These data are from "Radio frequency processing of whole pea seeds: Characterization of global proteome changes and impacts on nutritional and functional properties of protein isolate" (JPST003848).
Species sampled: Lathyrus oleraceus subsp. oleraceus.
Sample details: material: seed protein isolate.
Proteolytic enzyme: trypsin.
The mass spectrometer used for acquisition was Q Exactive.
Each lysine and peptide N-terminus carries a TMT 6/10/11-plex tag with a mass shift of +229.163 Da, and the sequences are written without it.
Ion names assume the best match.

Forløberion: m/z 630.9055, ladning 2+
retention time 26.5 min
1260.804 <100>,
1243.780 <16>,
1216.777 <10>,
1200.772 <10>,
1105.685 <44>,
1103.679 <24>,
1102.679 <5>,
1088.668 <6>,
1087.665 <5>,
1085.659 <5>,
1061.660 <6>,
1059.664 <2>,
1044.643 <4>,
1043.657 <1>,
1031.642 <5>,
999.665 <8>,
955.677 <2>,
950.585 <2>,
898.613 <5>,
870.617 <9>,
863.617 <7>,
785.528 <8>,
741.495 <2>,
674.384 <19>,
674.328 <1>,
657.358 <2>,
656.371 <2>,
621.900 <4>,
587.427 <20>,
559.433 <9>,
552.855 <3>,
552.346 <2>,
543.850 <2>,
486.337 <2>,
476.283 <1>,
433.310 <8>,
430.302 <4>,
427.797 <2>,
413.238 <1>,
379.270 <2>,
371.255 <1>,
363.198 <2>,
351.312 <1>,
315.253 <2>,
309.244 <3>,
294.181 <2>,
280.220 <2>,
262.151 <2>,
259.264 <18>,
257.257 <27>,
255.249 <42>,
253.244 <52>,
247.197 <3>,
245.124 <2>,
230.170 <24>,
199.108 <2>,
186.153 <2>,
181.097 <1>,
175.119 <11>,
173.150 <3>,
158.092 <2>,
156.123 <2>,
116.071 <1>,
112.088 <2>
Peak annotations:
ion	m/z
y1 +R	175.12
y2 +S	262.15
y3 +T	363.20
y4 +I	476.28
y6 +PT	674.38
b1 +K	587.43
b3 +PT	785.53
b4 +I	898.61
b5 +T	999.67
b6++ +S	543.85
y1-NH3	158.09
y2-NH3	245.12
y6-H2O	656.37
y6-NH3	657.36
a1	559.43
a4	870.62
precursor-H2O++	621.90
precursor	1260.80
Imm-R-NH3	112.09
tag ion	230.17
Call: KPTITSR
Estimated confidence: 0.99
Elemental formula: C50[13C]8H103N13[15N]2O15; Monoisotopic mass: 1259.7967 Da; Error: -0.2 ppm; Order not fixed by the main ion series: P2-T3